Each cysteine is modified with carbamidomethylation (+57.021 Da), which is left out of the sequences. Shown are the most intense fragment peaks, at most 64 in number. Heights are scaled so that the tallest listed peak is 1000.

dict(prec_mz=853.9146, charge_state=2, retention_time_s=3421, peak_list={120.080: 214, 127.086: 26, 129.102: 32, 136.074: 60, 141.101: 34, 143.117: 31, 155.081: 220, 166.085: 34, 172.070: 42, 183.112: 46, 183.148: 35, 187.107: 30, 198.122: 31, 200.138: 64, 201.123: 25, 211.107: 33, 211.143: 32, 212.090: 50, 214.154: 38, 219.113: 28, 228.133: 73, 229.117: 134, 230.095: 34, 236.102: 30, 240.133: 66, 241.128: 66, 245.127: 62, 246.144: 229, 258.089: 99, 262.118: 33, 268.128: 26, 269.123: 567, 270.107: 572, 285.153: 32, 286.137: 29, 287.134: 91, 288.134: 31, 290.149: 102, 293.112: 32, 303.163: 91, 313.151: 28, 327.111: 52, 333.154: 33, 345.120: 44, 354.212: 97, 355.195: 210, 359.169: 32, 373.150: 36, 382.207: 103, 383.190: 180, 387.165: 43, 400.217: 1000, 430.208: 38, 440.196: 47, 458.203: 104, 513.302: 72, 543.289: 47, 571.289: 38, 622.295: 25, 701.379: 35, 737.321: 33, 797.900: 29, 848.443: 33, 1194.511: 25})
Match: AAFANFDPCSLLPGNL
Reliability: 90%
Competing matches: -
Chemical formula: C77H115N19O23S | Theoretical neutral mass: 1705.8134 Da | Bonds covered: 7 of 15 | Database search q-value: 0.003 | Neutral mass: 1705.815 Da | Specificity: one end was not made by the enzyme | Order taken from the database: A1-F3, A4-F6, P8-L11, N15-L16
Labelled peaks: 246.144: y2; 303.163: y3; 400.217: y4; 513.302: y5; 290.149: b3; 622.295: b6; 737.321: b7; 1194.511: b11; 228.133: y2-H2O; 229.117: y2-NH3; 285.153: y3-H2O; 286.137: y3-NH3; 382.207: y4-H2O; 383.190: y4-NH3; 458.203: b5-NH3; 269.123: int. PGN; 327.111: int. PCS-H2O; 333.154: int. FAN; 345.120: int. PCS; 571.289: int. PCSLL; 120.080: F immonium

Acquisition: Runs compare knockout and wild-type samples across two acquisition batches. The later batch pairs liver and lung samples from individual knockout and wild-type animals; the earlier batch splits samples into H and L groups. Protease for the digest: trypsin. Fragmentation technique: HCD.